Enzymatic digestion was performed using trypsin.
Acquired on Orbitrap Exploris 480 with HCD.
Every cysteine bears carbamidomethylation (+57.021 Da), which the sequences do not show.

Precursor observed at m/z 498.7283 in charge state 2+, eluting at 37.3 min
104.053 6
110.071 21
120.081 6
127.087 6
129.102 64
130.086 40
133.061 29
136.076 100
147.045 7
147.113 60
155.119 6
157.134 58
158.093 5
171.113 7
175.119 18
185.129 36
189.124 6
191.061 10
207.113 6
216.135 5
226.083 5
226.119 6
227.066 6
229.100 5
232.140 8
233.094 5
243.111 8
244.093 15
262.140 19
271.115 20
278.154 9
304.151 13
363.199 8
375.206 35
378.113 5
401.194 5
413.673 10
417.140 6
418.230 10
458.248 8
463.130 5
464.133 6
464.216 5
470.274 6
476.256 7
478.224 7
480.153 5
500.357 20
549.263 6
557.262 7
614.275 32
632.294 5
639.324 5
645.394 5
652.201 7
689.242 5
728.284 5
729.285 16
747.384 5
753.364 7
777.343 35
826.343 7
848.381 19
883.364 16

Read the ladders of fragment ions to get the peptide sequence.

The neutral mass of the precursor (m/z 498.7283, 2+) is 995.442 Da.

y-ion series, C-terminus onward, starting at 19.018 (water plus a proton):
y1 147.113: +128.095 = K
y2 278.154: +131.041 = M
y3 375.206: +97.052 = P
y4 476.256: +101.050 = T
y5 639.324: +163.068 = Y
y6 753.364: +114.040 = N
Last y ion to MH+: 243.09 = a gap that fits D + Q, or E + N, or G + W (order open)

So far the sequence reads [243.09]NYTPMK, with masses in place of the unread parts.

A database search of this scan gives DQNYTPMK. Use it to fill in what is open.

243.09 = DQ (calculated 243.086)
Peptide mass: 995.438 Da (calculated).

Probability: 0.99
Peak identities:
m/z 136.076: immonium Y
m/z 129.102: y1-H2O
m/z 147.113: y1
m/z 130.086: y1-NH3
m/z 375.206: y3
m/z 244.093: b2
m/z 278.154: y2
m/z 458.248: y4-H2O
m/z 753.364: y6
m/z 476.256: y4
m/z 227.066: b2-NH3
m/z 104.053: immonium M
m/z 639.324: y5
m/z 226.083: b2-H2O